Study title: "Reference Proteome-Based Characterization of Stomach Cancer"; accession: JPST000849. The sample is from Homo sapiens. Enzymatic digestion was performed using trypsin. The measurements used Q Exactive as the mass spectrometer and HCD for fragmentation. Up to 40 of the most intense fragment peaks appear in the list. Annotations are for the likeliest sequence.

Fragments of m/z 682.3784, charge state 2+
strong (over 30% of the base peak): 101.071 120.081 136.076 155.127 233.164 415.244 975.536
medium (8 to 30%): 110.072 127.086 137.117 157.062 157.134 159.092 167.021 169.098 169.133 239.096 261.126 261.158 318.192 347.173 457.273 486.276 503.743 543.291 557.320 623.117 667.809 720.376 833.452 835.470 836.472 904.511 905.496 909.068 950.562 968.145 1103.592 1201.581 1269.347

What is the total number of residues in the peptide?
12 residues long.

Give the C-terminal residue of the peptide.
Lysine, written K.

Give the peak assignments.
101.071 [immonium Q], 120.081 [immonium F], 136.076 [immonium Y], 137.117 [y_1-H2O], 155.127 [y_1], 169.098 [int. AP], 233.164 [a_2], 261.158 [b_2], 318.192 [y_2], 347.173 [int. FQA], 415.244 [y_3], 486.276 [y_4], 557.320 [y_5], 720.376 [y_6], 833.452 [y_7], 904.511 [y_8], 975.536 [y_9], 1103.592 [y_10]

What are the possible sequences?
1. IFQAALYAAPYK(+8)	very strong, 99%

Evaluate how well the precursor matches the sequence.
The deviation from the calculated m/z of 682.3786 is -0.3 ppm.

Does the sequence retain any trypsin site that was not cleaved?
None were missed.

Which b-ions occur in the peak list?
b2.